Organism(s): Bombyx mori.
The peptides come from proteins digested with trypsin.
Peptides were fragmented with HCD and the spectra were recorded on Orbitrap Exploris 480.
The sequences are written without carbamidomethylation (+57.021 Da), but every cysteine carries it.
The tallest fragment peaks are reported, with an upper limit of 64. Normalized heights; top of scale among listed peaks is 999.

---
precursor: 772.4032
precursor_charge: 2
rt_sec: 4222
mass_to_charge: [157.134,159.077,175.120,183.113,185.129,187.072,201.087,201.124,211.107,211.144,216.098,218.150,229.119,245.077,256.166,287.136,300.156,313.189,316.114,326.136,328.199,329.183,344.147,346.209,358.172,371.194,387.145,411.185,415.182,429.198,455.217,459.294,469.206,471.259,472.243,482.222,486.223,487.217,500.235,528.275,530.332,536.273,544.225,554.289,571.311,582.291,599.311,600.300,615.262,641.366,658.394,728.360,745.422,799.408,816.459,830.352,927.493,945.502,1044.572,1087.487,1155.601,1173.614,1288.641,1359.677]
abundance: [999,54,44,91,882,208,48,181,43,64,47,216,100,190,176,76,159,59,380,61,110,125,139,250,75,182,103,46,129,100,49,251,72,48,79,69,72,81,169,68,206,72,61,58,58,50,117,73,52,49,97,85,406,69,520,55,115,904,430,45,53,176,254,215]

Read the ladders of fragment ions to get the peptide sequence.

The precursor sits at m/z 772.4032 with charge 2+, so the neutral mass is 1542.792 Da.

Reading from the C-terminal end, the y series starts at water plus a proton (19.018):
y2 218.150: +199.132 = a gap, perhaps A + K
y3 346.209: +128.059 = Q
y4 459.294: +113.085 = L/I
y5 530.332: +71.038 = A
y6 658.394: +128.062 = Q
y7 745.422: +87.028 = S
y8 816.459: +71.037 = A
y9 945.502: +129.043 = E
y10 1044.572: +99.070 = V
y11 1173.614: +129.042 = E
y12 1288.641: +115.027 = D
y13 1359.677: +71.036 = A
Between the last y ion and the whole peptide (MH+): 184.12 = a gap, perhaps A + L/I

For the b series, read from the N-terminus and start from a proton (1.007):
b2 185.129: +184.122 = a gap, perhaps A + L/I
b3 256.166: +71.037 = A
b4 371.194: +115.028 = D
b5 500.235: +129.041 = E
b6 599.311: +99.076 = V

These steps get as far as <gap 184.122>ADEVEASQALQ<gap 199.132>, leaving the gaps open. Read L as L or I.

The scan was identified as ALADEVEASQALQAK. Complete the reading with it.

184.122 = AL (calculated 184.121)
199.132 = AK (calculated 199.132)
Its calculated mass is 1542.789 Da, and the precursor gives 1542.792.

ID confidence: firm, 99%
What each peak is: {"157.134": "a2", "159.077": "int AS", "185.129": "b2", "187.072": "int AD", "201.087": "int EA", "201.124": "y2-NH3", "211.107": "int EV-H2O", "216.098": "int SQ", "218.150": "y2", "229.119": "int EV", "245.077": "int DE", "256.166": "b3", "287.136": "int ASQ", "300.156": "int LAD", "313.189": "int QAL", "316.114": "int ADE", "326.136": "int DEV-H2O", "328.199": "y3-H2O", "329.183": "y3-NH3", "344.147": "int DEV", "346.209": "y3", "358.172": "int ASQA", "371.194": "b4", "415.182": "int ADEV", "429.198": "int LADE", "459.294": "y4", "472.243": "a5", "482.222": "b5-H2O", "500.235": "b5", "530.332": "y5", "571.311": "a6", "599.311": "b6", "641.366": "y6-NH3", "658.394": "y6", "745.422": "y7", "816.459": "y8", "927.493": "y9-H2O", "945.502": "y9", "1044.572": "y10", "1155.601": "y11-H2O", "1173.614": "y11", "1288.641": "y12", "1359.677": "y13"}